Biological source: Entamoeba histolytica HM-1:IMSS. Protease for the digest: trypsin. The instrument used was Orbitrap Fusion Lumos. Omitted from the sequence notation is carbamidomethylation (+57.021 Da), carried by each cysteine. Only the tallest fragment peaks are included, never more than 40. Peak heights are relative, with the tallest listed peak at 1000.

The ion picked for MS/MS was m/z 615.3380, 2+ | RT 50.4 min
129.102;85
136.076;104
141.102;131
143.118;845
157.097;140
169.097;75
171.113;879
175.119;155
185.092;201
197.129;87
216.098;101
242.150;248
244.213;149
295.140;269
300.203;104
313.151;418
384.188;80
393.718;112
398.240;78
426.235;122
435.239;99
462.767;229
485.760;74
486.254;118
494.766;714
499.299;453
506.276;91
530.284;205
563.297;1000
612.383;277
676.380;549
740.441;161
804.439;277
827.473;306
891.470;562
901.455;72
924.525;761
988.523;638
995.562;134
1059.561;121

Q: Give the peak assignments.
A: [(175.119, "y1 +R"), (435.239, "y3 +IM(+15.99)"), (506.276, "y4 +A"), (563.297, "y5 +G"), (676.380, "y6 +I"), (804.439, "y7 +Q"), (891.470, "y8 +S"), (988.523, "y9 +P"), (494.766, "y9 2+"), (1059.561, "y10 +A"), (530.284, "y10 2+"), (171.113, "b2 +GI"), (242.150, "b3 +A"), (426.235, "b5 +PS"), (499.299, "y5-CH4SO"), (612.383, "y6-CH4SO"), (740.441, "y7-CH4SO"), (827.473, "y8-CH4SO"), (924.525, "y9-CH4SO"), (462.767, "y9-CH4SO 2+"), (485.760, "y9-H2O 2+"), (486.254, "y9-NH3 2+"), (995.562, "y10-CH4SO"), (143.118, "a2"), (398.240, "a5"), (141.102, "AP-CO internal"), (157.097, "PS-CO internal"), (169.097, "AP internal"), (185.092, "PS internal"), (216.098, "SQ internal"), (295.140, "PSQ-H2O internal"), (313.151, "PSQ internal"), (384.188, "APSQ internal")]

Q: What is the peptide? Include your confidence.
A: GIAPSQIGAIM(+15.99)R
Chance of being right: 99%

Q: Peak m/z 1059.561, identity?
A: m/z 1059.561 is labelled y10, which refers to the last 10 residues (APSQIGAIMR), charge 1+.

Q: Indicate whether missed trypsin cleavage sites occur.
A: None.

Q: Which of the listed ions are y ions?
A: y1, y3, y4, y5, y6, y7, y8, y9 and y10.

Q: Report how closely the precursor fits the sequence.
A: Since the calculated m/z is 615.3372, the error works out to +1.3 ppm.